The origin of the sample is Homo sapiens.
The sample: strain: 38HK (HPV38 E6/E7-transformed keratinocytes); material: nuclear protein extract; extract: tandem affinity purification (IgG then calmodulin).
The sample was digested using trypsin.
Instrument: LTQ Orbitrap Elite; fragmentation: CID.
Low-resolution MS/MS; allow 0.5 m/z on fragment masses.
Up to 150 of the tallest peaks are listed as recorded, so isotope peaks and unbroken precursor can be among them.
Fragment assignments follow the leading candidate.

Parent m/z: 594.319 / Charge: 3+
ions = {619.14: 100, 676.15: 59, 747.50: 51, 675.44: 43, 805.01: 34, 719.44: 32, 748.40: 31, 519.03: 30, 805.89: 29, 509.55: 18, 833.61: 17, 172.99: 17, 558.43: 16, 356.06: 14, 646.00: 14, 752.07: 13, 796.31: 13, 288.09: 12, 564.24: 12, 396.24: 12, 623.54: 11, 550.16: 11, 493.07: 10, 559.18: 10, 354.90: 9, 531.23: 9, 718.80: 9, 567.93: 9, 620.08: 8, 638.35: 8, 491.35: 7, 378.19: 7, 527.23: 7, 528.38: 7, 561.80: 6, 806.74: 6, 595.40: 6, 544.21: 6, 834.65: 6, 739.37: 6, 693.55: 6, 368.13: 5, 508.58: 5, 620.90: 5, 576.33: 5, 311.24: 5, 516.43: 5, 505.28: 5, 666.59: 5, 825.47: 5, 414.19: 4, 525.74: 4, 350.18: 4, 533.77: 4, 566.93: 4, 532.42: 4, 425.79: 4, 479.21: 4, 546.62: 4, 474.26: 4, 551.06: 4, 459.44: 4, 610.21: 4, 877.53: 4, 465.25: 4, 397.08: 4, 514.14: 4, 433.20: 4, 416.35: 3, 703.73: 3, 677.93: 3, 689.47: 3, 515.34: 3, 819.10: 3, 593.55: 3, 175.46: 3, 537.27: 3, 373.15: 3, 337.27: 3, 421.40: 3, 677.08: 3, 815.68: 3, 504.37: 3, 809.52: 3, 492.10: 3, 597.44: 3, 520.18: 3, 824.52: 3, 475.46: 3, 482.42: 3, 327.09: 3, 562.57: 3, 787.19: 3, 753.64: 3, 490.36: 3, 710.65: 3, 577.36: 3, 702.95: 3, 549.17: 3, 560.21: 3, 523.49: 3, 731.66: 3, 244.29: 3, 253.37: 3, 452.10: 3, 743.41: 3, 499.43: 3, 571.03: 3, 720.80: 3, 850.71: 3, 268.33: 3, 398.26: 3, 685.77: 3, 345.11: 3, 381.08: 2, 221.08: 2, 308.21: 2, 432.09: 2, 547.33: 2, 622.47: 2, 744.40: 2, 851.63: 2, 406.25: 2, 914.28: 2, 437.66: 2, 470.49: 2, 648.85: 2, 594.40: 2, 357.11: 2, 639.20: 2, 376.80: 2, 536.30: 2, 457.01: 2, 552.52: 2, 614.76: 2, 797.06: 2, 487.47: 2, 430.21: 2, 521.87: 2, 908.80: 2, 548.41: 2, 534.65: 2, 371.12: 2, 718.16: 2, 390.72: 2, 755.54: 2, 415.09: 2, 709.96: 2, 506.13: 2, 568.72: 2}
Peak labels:
m/z 519.03: y9(2+)
m/z 619.14: y11(2+) +SI
m/z 675.44: y12(2+) +L
m/z 718.80: y13(2+) +S
m/z 747.50: y14(2+) +G
m/z 805.01: y15(2+) +D
m/z 172.99: b2 +N(deam)G
m/z 288.09: b3 +D
m/z 345.11: b4 +G
m/z 432.09: b5 +S
m/z 833.61: y16(2+) or y7-17
Hits:
  N(deam)GDGSLSIGEVLQLLHK, probability 99%
Mods: deamidation on N1
Formula: C77H129N21O27
Share of listed intensity explained: 30%
Protein: 1-phosphatidylinositol 4,5-bisphosphate phosphodiesterase eta-2 (PLCH2, O75038)